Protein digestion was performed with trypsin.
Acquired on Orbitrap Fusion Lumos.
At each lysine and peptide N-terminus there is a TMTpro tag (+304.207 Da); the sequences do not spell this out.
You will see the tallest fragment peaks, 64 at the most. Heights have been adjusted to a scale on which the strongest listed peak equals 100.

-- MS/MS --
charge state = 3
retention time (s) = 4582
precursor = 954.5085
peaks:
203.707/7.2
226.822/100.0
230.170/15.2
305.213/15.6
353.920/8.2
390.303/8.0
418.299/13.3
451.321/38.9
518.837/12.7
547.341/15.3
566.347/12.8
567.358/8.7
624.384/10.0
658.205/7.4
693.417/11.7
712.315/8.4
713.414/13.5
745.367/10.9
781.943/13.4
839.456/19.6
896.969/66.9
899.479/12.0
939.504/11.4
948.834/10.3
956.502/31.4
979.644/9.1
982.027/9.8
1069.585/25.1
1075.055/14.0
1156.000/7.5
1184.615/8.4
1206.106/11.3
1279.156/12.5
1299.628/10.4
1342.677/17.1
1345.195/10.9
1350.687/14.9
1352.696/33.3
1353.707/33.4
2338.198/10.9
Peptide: IEKGPNWEDDLGGEFDK
Certainty: 0.99
Modifications: only the fixed ones
Formula: C110[13C]21H200N24[15N]6O40
Share of listed intensity explained: 55%
Backbone bonds with an ion: 14 of 16
Observed mass: 2860.504 Da
Residues the ladder does not order: W7-E8, G13-E14
Assignments:
ion	m/z
tag ion	305.213
a1	390.303
b1	418.299
y1	451.321
b4(2+)	518.837
b2	547.341
y2	566.347
b5(2+)	567.358
b6(2+)	624.384
y3	713.414
b8(2+)	781.943
b9(2+)	839.456
b10(2+)	896.969
y5	899.479
p-NH3(3+)	948.834
y6	956.502
b3	979.644
b12(2+)	982.027
y7	1069.585
b14(2+)	1075.055
y8	1184.615
b16(2+)	1206.106
y9	1299.628